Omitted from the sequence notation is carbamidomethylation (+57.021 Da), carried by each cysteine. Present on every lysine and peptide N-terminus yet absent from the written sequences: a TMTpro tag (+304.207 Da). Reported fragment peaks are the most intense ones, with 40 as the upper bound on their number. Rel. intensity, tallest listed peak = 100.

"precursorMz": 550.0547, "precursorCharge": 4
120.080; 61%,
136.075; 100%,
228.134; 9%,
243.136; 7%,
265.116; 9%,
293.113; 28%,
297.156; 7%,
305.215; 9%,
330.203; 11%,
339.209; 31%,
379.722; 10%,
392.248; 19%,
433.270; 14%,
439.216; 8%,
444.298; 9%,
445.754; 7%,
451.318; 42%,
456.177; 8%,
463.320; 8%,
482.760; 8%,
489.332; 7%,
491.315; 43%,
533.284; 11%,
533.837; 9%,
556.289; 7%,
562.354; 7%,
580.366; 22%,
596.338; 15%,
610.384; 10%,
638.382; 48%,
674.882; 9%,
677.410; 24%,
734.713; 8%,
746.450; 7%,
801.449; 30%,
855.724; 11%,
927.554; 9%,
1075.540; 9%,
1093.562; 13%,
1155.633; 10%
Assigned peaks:
120.080,imm F
136.075,imm Y
228.134,int LN
243.136,int EI
265.116,int YE-CO
293.113,int YE
305.215,whole tag
330.203,y3-H2O++
339.209,y3++
392.248,b1
451.318,y1
456.177,int YYE
463.320,a2
491.315,b2
562.354,y2-H2O
580.366,y2
610.384,a3
638.382,b3
677.410,y3
746.450,y4-H2O
801.449,b4
1075.540,b6-H2O
1093.562,b6
Putative peptide: SVFYYEILNSPEK
P(correct): 0.99
Alternatives: none found
Modifications: only the fixed ones; Formula: C91[13C]14H159N17[15N]4O29; Explained intensity: 78%; Bonds covered: 8 of 12; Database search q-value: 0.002; Observed mass: 2196.190 Da; Specificity: one end was not made by the enzyme; Residues the ladder does not order: Y5-E6, I7-S10

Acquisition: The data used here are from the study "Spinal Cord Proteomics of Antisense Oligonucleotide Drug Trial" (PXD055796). Species sampled: Homo sapiens. Conditions of this sample: run type: fraction series; material: spinal cord tissue; extract: high-pH reversed-phase peptide fraction; fraction: 05. Digest: trypsin. MS/MS on Orbitrap Astral, fragmentation by HCD.